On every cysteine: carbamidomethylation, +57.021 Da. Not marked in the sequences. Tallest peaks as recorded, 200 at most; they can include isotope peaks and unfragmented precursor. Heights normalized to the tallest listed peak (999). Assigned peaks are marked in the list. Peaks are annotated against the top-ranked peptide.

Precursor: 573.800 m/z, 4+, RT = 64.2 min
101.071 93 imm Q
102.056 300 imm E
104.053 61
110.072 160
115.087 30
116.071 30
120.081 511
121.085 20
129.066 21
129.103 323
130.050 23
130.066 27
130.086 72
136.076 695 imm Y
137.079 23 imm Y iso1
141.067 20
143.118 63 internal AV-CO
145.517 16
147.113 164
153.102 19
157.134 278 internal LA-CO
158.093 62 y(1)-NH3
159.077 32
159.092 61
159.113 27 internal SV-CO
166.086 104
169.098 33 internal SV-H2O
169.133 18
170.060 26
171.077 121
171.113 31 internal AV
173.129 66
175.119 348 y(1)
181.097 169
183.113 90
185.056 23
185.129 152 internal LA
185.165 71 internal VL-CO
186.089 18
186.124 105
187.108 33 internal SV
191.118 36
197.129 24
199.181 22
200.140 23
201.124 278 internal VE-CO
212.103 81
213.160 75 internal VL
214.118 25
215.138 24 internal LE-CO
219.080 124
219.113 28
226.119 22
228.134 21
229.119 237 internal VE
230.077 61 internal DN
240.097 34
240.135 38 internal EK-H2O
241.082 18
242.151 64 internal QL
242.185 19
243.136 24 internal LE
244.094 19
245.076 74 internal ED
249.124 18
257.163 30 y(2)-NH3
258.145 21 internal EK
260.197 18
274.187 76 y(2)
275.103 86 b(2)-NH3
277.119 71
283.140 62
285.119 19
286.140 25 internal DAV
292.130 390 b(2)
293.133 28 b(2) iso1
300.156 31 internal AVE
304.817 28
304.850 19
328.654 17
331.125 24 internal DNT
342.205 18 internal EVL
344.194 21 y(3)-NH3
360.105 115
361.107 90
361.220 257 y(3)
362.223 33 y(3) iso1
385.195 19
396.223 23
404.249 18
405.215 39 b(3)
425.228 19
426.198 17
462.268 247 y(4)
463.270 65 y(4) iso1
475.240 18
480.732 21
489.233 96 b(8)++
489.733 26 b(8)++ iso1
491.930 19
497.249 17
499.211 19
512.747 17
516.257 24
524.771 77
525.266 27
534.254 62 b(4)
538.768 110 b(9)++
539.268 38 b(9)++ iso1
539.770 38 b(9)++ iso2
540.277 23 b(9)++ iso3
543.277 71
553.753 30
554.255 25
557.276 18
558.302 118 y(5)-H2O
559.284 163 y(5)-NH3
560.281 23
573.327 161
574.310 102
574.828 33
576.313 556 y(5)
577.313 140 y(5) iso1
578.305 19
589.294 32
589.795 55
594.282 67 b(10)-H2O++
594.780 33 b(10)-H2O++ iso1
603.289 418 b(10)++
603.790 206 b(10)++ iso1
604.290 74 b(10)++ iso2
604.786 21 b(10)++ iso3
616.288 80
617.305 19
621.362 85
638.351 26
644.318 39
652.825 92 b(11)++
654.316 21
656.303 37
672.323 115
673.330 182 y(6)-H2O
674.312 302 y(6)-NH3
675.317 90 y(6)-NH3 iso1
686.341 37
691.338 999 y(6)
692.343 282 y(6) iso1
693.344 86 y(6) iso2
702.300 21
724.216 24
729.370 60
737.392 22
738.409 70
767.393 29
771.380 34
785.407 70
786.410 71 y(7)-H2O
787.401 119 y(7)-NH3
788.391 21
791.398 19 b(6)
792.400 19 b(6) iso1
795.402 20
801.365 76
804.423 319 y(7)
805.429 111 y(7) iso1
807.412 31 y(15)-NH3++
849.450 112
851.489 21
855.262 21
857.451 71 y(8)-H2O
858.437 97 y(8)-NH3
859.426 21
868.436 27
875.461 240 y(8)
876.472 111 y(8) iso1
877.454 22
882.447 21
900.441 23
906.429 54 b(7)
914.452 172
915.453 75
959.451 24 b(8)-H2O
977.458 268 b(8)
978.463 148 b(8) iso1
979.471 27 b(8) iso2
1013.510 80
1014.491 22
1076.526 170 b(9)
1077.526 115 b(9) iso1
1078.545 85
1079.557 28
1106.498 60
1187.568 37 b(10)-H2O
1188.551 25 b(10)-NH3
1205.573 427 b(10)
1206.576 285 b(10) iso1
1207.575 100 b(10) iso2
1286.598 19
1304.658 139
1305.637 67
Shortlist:
* YQLEKEDAVEVLAIDNTSVR	firm, 99%
Chemical formula: C99H162N26O36 | Matched intensity: 65% | Source protein: Methylmalonyl-CoA mutase, mitochondrial (MMUT, P22033) | Position in protein: 492-511 | Neutral mass: 2291.171 Da | Order not fixed by the main ion series: Y1-Q2, K5-E6

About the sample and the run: The sample was prepared from Homo sapiens. Sample details: material: liver tissue; method: LC-MS/MS, Q Exactive HF. Digestion was done with trypsin. Fragmentation: HCD.